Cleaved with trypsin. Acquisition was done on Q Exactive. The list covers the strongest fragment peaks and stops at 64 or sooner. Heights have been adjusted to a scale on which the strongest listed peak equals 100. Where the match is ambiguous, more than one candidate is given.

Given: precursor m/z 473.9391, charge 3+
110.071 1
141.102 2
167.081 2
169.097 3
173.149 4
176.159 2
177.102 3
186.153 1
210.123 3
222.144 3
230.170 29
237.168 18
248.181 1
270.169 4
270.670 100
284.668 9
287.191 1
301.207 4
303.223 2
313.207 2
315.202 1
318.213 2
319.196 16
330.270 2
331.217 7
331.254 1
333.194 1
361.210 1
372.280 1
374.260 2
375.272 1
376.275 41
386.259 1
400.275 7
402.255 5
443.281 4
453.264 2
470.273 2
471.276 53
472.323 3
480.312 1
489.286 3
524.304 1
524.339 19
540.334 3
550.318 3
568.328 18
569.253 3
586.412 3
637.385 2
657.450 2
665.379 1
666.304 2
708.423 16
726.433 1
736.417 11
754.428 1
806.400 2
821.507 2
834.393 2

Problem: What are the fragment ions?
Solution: {"y1": 376.275, "y2++": 237.168, "y3": 586.412, "y4": 657.450, "b1": 331.217, "b2": 402.255, "b3": 569.253, "b4": 666.304, "b6": 834.393, "b3-H3PO4": 471.276, "b4-H3PO4": 568.328, "b5-H3PO4": 665.379, "b6-H3PO4": 736.417, "a1": 303.223, "a2": 374.260, "a6": 806.400, "cleaved tag": 230.170}

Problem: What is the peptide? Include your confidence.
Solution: [TMT6plex]-TAS[Phospho]PPALPK[TMT6plex] [0.99]

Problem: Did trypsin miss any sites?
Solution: It has none.

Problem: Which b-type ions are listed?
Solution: b1, b2, b3, b4 and b6.